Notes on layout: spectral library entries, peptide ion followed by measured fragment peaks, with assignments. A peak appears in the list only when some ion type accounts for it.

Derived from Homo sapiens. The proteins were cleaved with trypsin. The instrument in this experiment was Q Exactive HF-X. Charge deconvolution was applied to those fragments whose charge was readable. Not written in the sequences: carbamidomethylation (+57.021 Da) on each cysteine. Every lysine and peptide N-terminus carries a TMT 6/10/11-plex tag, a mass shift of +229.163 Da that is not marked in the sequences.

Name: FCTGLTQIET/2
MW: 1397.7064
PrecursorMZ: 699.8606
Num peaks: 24
101.071 17 imm. Q
102.055 10 y1-H2O+
120.066 13 y1+
120.081 9 imm. F
197.129 15 LT-H2O internal
212.103 7 TQ-H2O internal
215.139 15 LT internal
230.114 21 TQ internal
230.170 57 cleaved tag
231.098 44 y2-H2O+
243.134 14 IE internal
377.239 16 b1+
537.270 18 b2+
620.306 8 b3-H2O+
638.317 23 b3+
677.328 20 b4-H2O+
695.339 100 b4+
808.423 58 b5+
881.474 7 a6+
891.460 36 b6-H2O+
909.470 49 b6+
1009.535 12 a7+
1019.525 14 b7-H2O+
1037.530 32 b7+
Certainty: almost certain, 99%